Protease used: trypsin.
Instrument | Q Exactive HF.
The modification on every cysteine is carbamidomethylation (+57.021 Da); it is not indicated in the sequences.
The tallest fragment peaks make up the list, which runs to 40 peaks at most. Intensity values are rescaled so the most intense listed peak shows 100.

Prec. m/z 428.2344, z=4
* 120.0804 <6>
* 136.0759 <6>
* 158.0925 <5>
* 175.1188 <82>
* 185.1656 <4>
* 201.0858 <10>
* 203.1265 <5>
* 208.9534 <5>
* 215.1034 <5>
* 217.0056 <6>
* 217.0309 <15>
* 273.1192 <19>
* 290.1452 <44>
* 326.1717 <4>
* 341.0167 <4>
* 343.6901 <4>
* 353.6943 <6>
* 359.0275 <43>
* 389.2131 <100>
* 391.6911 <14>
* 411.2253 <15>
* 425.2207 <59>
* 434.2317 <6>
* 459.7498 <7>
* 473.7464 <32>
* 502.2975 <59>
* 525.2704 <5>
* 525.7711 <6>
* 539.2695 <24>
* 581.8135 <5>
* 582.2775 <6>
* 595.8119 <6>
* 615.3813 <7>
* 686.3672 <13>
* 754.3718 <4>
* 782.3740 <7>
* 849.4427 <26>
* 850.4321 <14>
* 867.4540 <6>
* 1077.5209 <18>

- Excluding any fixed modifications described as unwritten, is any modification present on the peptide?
  No, nothing to report.

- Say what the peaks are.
  y1 +R: 175.1188
y2 +D: 290.1452
y3 +V: 389.2131
y4 +L: 502.2975
y5 +L: 615.3813
y9++: 581.8135
b2 +EA: 201.0858
b4 +LP: 411.2253
b7 +HRY: 867.4540
b7++: 434.2317
y1-NH3: 158.0925
y2-NH3: 273.1192
b6-H2O: 686.3672
b6-H2O++: 343.6901
b7-H2O: 849.4427
b7-NH3: 850.4321
b7-H2O++: 425.2207
b8-H2O++: 473.7464
b9-H2O: 1077.5209
b9-H2O++: 539.2695
b10-H2O++: 595.8119
VD internal: 215.1034
PHRYPM internal: 782.3740
Y immonium: 136.0759

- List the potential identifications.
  {"EALPHRYPMLLVDR": "99%"}

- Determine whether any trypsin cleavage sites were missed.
  1, namely after R6.

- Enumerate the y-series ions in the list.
  y1, y2, y3, y4, y5 and y9.